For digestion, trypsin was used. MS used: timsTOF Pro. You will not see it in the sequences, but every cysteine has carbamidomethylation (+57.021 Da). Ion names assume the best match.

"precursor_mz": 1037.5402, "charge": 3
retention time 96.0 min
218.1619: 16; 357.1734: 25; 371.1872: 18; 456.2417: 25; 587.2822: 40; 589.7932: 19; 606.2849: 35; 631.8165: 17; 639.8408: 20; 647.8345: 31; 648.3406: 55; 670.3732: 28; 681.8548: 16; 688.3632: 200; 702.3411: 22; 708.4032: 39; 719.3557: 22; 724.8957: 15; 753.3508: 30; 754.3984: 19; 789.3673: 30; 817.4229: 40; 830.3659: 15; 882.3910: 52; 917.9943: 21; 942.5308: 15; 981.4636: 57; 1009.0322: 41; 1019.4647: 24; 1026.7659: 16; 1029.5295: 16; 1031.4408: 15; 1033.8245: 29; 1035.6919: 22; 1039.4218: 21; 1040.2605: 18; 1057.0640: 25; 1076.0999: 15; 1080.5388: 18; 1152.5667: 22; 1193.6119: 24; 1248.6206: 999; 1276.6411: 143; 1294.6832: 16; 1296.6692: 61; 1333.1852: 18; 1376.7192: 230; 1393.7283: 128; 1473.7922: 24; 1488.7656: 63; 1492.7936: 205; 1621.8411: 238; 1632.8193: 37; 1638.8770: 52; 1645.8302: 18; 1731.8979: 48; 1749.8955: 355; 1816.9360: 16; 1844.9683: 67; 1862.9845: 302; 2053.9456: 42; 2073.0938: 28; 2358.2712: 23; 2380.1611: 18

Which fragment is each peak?
y(5) at 606.2849, y(6) +F at 753.3508, y(7) +E at 882.3910, y(8) +V at 981.4636, y(11) +PGL at 1248.6206, y(16) at 1816.9360, b(7) at 708.4032, b(11) at 1080.5388, b(12) +L at 1193.6119, b(13)(2+) +T at 647.8345, b(14) +V at 1393.7283, b(15) +V at 1492.7936, b(16) +E at 1621.8411, b(17) +Q at 1749.8955, b(18) +I at 1862.9845, b(20)(2+) +PG at 1009.0322, b(23) +LVE at 2358.2712, b(25)(2+) +FS at 1296.6692, b(13)-H2O at 1276.6411, b(14)-H2O(2+) at 688.3632, b(17)-H2O at 1731.8979, b(18)-H2O at 1844.9683, b(21)-NH3(2+) at 1057.0640, VEQ internal at 357.1734, VVEQ internal at 456.2417

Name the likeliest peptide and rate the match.
VTLGHSIEDGALTVVEQIPGLVEFSDQTR, confident

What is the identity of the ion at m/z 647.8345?
The peak at m/z 647.8345 belongs to b(13)(2+), i.e. the first 13 residues (VTLGHSIEDGALT), charge 2+.